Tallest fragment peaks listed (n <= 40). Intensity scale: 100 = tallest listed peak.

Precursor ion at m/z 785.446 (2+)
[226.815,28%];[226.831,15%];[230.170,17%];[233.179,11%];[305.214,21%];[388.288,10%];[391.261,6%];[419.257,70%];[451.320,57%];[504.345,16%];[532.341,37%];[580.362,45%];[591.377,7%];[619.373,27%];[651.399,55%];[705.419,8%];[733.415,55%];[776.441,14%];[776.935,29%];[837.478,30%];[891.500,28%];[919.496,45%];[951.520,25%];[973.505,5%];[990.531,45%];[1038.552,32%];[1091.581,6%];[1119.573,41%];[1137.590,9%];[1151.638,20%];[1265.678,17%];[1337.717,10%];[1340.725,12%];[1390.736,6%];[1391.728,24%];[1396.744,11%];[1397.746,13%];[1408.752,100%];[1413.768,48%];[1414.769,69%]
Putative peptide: [TMTpro]-NLSNWAEK[TMTpro] 99%
Molecular formula: C58[13C]14H114N14[15N]4O20
Calculated mass: 1568.8808 Da
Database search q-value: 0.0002
From protein: Enhancing lycopene biosynthesis protein 2 (elb, Q6MQ93)
Location: 99-106
Observed mass: 1568.877 Da
Fragment ions: b1 at 419.257 | y1 at 451.320 | y3 at 651.399 | b4 at 733.415 | y2 at 580.362 | b5 at 919.496 | b6 at 990.531 | b7 at 1119.573 | b2 at 532.341 | y6 at 1038.552 | y4 at 837.478 | p-NH3++ at 776.935 | a5 at 891.500 | b3 at 619.373 | y5 at 951.520 | cleaved tag at 305.214 | y7 at 1151.638 | a2 at 504.345 | p-H2O++ at 776.441 | a4 at 705.419 | a3 at 591.377 | a1 at 391.261 | a7 at 1091.581 | b6-NH3 at 973.505

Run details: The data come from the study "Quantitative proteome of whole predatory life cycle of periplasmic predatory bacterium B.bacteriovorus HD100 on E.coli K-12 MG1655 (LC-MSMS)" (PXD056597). Sample species: Bdellovibrio bacteriovorus HD100. Experimental condition: strain: HD100 and K-12 MG1655; material: cell pellet; genotype: wild type; medium: Ca/HEPES buffer. enzyme=trypsin. Data were collected on Orbitrap Fusion Lumos.